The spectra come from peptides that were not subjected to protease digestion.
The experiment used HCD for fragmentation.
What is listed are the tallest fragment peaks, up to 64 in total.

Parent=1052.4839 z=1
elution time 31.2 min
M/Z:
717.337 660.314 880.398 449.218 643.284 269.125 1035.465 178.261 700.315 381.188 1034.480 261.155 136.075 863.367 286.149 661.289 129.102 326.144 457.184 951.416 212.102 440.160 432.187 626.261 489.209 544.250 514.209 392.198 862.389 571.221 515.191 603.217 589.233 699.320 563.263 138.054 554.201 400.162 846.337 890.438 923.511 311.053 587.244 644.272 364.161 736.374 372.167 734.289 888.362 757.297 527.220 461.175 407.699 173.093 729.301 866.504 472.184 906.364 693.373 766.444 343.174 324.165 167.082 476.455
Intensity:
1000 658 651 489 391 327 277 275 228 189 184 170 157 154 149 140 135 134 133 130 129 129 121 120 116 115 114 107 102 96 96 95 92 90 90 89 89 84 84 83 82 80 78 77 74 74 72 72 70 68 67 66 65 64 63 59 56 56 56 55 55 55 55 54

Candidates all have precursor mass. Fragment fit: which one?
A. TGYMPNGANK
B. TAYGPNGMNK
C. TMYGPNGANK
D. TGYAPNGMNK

Pick B, TAYGPNGMNK.

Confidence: 99%
Assigned peaks:
y7: 717.337
y6: 660.314
y8: 880.398
y4: 449.218
b7-H2O: 643.284
int GPN: 269.125
p-NH3: 1035.465
y7-NH3: 700.315
p-H2O: 1034.480
y2: 261.155
Imm-Y: 136.075
y8-NH3: 863.367
b7: 661.289
y1-H2O: 129.102
int GPNG: 326.144
y9: 951.416
int PN: 212.102
int YGPN: 432.187
int PNGMN: 514.209
y3: 392.198
y5: 563.263
int PNGM: 400.162
b6-NH3: 587.244
b7-NH3: 644.272
b9-H2O: 888.362
b2: 173.093
b9: 906.364